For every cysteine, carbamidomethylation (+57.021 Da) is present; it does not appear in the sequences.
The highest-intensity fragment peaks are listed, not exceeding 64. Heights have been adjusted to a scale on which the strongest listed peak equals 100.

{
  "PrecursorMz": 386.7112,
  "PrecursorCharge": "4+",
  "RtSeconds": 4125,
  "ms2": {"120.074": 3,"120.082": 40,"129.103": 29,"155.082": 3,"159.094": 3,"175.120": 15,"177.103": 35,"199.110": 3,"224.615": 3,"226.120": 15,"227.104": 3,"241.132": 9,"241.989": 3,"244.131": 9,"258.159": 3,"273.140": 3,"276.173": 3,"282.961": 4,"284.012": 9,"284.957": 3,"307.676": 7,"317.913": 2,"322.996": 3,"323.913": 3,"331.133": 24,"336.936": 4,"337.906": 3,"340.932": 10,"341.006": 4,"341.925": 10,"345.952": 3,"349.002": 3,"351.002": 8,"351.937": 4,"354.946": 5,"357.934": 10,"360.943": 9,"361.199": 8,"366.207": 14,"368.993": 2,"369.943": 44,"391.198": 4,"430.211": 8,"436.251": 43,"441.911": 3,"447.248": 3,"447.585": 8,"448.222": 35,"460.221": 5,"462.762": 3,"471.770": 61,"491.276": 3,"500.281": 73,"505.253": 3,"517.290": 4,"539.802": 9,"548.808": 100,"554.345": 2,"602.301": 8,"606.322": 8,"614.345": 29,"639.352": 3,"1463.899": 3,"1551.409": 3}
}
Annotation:
175.120: y1 +R
361.199: y2 +W
517.290: y4 +GV
614.345: y5 +P
307.676: y5++
436.251: y7++ +TR
471.770: y8++ +A
500.281: y9++ +G
548.808: y10++ +P
366.207: y10+++
606.322: y11++ +D
447.248: y12+++ +K
448.222: b4
224.615: b4++
273.140: b5++ +P
602.301: b6 +G
462.762: y8-H2O++
491.276: y9-H2O++
539.802: y10-H2O++
430.211: b4-H2O
177.103: a2
155.082: internal PG
226.120: internal PGA
244.131: internal KD
258.159: internal TR
276.173: internal FK
391.198: internal FKD
120.082: imm F
159.094: imm W
Sequence: GFKDPGATRPGVWR, 99%
PTMs: none; Cleavages seen: 10 of 13; Source protein: Protein KRBA1 (KRBA1, A5PL33); Residues: 586-599; Precursor neutral mass: 1542.816 Da; Residues the ladder does not order: G1-F2, T8-R9, G11-V12

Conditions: The sample is from Homo sapiens. Proteins were cut into peptides with trypsin. For these spectra the fragmentation method was HCD.